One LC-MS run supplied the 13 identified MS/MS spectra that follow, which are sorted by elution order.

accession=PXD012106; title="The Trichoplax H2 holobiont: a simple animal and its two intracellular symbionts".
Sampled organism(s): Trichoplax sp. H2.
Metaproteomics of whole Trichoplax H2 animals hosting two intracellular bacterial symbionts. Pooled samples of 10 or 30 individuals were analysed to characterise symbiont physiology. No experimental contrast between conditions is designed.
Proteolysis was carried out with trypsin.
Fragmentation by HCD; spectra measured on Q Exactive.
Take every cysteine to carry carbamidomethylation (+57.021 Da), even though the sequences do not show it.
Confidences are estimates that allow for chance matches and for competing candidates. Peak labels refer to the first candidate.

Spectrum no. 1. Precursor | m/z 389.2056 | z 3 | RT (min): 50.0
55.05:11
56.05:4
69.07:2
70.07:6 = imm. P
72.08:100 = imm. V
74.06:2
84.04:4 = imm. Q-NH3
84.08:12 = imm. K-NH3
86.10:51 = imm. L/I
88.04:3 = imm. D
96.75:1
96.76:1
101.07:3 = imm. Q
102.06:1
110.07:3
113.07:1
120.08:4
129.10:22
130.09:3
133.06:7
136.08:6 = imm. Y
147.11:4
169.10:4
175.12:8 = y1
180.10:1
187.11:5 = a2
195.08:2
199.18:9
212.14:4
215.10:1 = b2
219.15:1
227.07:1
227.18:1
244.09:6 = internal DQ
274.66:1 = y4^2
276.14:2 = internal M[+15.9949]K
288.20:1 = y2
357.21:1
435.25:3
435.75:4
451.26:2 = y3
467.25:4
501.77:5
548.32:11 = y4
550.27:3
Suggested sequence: VDQM[+15.9949]KPYLR (99%)
Modifications: oxidation on M4

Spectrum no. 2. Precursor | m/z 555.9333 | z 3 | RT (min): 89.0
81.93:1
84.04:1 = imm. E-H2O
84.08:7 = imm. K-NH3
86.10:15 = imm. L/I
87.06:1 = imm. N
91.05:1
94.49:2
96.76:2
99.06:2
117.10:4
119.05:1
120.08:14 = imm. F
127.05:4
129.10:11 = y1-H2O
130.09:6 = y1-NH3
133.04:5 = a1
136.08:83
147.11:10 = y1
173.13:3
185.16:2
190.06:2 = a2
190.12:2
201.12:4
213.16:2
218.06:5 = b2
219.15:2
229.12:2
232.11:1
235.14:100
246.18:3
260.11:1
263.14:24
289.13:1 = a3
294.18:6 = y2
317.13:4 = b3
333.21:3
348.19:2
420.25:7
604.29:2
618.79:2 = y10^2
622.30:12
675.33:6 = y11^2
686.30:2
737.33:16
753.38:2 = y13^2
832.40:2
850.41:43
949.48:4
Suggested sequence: CGVLNRPCTANEFK (90%)
Modifications: only the fixed ones
Further peaks fit a co-eluting peptide: YVLDSDSSVK (2+), giving y2 = 246.18 | b2 = 263.14 | y3 = 333.21 | y4 = 420.25 | y6 = 622.30 | y7 = 737.33 | y8 = 850.41 | y9 = 949.48

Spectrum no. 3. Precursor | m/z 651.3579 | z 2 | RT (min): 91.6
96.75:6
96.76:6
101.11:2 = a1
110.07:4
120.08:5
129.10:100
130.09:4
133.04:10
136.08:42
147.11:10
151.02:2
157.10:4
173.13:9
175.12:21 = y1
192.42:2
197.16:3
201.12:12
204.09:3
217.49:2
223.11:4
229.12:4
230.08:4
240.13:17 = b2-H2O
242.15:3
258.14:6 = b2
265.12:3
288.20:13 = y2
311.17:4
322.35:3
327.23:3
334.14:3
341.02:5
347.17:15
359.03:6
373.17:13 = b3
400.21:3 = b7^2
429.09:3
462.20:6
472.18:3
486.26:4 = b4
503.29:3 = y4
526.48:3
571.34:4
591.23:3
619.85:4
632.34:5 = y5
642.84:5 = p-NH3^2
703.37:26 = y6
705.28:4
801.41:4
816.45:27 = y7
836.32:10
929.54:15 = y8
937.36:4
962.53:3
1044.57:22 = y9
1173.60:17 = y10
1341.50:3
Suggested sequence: KEDLIAEQSLR (99%)
Modifications: none

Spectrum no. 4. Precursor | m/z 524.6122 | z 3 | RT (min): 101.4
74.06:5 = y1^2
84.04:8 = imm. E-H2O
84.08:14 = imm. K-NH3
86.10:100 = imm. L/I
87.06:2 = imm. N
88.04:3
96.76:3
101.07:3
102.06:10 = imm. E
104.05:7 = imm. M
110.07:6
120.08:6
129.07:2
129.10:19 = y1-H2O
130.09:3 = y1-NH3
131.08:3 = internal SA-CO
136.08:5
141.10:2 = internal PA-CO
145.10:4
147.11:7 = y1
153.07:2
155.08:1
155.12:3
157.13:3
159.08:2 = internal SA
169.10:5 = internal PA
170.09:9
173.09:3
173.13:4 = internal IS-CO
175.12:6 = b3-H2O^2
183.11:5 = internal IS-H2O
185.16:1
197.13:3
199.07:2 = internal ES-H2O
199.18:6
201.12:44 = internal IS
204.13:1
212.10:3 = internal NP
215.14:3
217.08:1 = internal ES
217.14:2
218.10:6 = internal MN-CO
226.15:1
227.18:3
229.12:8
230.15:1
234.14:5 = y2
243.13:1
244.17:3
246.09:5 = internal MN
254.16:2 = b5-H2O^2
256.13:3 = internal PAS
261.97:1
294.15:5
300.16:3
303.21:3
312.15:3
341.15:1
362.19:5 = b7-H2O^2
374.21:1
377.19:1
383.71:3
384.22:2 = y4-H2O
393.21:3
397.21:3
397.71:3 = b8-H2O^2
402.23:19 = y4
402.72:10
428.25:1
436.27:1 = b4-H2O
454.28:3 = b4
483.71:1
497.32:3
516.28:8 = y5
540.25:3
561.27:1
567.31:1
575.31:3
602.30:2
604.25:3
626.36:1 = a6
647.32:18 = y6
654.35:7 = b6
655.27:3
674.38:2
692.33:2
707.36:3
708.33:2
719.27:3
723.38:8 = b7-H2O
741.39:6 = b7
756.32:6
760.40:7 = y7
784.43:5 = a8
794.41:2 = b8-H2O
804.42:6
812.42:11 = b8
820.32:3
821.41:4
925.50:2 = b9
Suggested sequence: RPISAESAIMNPASK (99%)
Modifications: none

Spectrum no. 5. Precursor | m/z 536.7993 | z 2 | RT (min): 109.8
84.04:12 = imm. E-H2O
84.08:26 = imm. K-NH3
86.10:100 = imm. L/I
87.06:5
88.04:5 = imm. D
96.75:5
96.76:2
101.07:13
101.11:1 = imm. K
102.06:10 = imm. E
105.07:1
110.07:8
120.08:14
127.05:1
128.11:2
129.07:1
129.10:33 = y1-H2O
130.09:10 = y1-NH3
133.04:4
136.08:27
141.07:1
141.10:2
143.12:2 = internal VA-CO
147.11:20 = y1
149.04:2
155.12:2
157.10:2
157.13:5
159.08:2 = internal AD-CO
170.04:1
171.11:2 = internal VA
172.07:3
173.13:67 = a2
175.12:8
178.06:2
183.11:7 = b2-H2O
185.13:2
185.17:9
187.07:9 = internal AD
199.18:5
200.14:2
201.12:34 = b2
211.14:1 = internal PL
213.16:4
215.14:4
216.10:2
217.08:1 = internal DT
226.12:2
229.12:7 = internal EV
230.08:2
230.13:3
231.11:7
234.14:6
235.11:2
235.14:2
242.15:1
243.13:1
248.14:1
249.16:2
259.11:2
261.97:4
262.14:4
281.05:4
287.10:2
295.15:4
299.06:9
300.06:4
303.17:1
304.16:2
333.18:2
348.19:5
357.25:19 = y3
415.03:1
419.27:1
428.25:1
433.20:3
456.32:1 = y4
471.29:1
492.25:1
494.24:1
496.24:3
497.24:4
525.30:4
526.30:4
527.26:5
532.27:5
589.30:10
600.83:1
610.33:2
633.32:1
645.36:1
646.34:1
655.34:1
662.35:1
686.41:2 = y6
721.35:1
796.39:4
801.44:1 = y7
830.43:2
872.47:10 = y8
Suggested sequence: TVADTEVPLK (99%)
Modifications: none

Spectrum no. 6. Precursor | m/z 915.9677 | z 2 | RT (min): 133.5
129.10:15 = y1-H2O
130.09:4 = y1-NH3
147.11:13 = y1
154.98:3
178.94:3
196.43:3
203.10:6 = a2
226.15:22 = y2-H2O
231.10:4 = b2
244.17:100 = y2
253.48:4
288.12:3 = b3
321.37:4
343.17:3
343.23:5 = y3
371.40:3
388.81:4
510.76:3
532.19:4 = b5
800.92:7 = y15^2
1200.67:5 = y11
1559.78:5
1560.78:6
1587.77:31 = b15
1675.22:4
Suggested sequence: TEGEDVAEARPIGYVPK (90%)
Modifications: none

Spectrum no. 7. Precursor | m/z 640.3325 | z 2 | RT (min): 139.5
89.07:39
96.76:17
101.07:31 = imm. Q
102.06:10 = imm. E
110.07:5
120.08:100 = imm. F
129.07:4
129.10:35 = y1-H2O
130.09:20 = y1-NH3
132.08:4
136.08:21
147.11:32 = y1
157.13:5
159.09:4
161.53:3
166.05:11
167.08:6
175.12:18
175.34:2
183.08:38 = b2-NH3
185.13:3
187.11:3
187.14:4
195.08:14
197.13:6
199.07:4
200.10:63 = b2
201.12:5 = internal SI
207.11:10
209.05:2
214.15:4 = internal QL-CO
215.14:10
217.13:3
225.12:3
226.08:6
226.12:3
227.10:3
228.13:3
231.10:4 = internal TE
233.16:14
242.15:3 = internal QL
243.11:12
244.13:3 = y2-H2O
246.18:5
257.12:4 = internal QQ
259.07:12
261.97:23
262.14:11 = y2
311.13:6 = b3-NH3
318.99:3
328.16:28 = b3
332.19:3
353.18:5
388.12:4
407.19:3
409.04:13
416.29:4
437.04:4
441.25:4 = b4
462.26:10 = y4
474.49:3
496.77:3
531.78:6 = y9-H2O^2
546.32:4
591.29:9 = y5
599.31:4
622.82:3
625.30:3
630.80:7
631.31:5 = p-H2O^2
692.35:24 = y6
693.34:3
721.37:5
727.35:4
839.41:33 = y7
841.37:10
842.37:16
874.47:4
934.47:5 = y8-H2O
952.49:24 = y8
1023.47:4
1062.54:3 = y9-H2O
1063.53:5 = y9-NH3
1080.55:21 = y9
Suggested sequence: AQQLFTESIDK (99%)
Modifications: none

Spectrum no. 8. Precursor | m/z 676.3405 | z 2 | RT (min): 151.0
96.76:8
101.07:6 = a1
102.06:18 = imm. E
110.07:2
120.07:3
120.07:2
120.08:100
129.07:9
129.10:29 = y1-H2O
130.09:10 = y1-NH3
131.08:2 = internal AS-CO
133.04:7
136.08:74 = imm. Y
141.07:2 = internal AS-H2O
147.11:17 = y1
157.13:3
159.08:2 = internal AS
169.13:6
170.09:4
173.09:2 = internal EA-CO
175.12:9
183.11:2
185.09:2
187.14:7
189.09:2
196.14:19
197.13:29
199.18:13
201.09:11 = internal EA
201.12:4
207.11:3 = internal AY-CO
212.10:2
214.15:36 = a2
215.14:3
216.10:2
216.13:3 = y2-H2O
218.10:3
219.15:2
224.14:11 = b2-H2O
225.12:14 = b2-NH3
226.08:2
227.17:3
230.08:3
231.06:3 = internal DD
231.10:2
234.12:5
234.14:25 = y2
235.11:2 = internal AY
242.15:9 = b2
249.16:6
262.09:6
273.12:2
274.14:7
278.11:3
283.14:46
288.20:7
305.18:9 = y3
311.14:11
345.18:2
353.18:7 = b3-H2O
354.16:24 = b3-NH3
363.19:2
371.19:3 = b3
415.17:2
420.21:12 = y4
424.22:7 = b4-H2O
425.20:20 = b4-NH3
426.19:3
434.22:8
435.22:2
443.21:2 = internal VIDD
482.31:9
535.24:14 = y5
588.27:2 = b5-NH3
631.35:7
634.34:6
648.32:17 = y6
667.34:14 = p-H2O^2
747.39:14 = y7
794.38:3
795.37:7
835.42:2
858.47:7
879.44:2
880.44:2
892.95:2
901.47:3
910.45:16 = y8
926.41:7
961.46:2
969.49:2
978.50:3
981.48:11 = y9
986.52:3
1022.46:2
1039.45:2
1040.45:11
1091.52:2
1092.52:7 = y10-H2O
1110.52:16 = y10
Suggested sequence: QIEAYVIDDASK (99%)
Modifications: none

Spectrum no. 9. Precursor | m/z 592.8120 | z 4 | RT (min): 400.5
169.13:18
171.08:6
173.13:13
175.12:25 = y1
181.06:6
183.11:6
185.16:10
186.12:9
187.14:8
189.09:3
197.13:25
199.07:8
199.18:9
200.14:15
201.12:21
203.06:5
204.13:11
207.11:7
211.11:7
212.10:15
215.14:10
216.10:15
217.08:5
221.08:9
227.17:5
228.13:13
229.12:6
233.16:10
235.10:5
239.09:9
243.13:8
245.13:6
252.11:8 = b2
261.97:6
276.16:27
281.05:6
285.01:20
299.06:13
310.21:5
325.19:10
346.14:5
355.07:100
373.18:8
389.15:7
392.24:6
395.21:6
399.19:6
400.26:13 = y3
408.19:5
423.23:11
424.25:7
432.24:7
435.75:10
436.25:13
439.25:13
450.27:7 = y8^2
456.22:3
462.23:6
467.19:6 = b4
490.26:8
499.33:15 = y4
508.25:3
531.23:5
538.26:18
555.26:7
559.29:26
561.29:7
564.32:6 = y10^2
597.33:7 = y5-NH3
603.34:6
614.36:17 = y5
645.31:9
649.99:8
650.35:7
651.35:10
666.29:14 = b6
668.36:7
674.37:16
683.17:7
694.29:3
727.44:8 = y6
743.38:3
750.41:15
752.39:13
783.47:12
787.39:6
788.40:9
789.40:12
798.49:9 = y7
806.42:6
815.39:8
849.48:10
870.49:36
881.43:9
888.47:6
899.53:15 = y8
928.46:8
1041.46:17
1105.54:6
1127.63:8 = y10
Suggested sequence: NHTNAQFESLVDITAIDVPKR (90%)
Modifications: none

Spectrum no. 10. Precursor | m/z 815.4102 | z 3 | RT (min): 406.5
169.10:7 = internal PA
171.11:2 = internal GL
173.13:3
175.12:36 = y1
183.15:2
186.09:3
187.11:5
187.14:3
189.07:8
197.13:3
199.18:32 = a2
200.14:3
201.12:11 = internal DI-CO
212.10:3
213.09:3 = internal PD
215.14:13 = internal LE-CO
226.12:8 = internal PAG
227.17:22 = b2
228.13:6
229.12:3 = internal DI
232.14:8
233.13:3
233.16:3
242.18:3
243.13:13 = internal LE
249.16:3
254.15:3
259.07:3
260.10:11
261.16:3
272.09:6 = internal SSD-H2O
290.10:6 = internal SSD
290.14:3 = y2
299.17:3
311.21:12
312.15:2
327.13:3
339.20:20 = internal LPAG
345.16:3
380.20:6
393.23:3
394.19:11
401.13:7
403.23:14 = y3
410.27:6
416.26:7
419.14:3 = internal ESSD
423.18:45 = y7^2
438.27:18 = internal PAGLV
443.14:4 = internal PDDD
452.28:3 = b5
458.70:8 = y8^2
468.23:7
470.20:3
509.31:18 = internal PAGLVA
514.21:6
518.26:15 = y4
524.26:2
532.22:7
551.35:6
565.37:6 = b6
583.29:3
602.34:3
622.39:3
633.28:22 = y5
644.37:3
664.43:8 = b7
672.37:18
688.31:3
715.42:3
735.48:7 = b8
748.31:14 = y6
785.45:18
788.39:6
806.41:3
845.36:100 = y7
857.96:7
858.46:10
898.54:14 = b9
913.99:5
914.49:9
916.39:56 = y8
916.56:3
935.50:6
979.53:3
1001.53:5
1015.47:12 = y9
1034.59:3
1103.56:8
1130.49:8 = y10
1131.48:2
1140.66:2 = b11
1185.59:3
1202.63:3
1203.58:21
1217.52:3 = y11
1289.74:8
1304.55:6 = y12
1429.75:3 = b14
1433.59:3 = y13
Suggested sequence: ILPAGLVAYLESSDVAPDDDIDR (99%)
Modifications: none

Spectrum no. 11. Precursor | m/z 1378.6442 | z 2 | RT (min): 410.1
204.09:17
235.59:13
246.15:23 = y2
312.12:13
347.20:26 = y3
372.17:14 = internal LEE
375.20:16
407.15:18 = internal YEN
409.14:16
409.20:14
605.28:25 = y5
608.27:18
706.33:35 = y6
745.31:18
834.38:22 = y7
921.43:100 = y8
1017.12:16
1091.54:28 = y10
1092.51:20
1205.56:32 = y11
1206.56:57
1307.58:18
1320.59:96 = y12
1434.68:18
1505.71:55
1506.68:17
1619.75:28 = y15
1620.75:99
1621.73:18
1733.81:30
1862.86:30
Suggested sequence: VYENFLEEIDAIDNGISQTEETAR (90%)
Modifications: none

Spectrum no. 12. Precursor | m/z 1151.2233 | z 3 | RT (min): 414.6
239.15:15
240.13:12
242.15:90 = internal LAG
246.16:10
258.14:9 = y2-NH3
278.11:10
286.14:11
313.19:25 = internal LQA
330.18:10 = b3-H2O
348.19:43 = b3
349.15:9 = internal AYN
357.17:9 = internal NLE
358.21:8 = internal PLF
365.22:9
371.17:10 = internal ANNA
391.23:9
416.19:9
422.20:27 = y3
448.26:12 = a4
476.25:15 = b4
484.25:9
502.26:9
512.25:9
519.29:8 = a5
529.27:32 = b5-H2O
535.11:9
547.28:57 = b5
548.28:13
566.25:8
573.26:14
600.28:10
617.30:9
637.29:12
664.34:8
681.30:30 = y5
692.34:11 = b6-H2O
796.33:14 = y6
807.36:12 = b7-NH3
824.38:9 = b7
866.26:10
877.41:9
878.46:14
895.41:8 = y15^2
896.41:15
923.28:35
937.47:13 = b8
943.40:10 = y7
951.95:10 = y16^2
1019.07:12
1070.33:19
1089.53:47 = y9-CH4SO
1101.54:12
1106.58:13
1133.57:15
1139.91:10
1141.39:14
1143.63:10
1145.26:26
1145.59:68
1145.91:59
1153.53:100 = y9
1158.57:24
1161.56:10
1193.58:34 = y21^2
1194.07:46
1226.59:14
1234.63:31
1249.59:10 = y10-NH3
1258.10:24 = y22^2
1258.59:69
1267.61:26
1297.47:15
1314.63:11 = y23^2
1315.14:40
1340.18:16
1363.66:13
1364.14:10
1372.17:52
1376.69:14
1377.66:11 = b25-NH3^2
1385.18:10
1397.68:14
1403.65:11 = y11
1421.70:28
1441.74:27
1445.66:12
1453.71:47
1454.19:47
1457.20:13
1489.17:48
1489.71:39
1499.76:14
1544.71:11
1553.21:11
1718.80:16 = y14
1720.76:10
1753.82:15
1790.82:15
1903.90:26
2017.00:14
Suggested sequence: SFLQAYNLEANNAILAGEEHLPLFDQMM[+15.9949]QK (95%)
Modifications: oxidation on M28

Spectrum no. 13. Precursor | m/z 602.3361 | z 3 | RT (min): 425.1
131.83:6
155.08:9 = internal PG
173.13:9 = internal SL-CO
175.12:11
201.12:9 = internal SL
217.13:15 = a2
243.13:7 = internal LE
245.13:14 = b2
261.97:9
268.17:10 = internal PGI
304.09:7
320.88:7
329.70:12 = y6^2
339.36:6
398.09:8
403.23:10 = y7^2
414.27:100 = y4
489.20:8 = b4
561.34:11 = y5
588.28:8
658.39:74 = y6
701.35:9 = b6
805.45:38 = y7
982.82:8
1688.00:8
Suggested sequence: MLEDLVVSLFPFPGIK (90%)
Modifications: none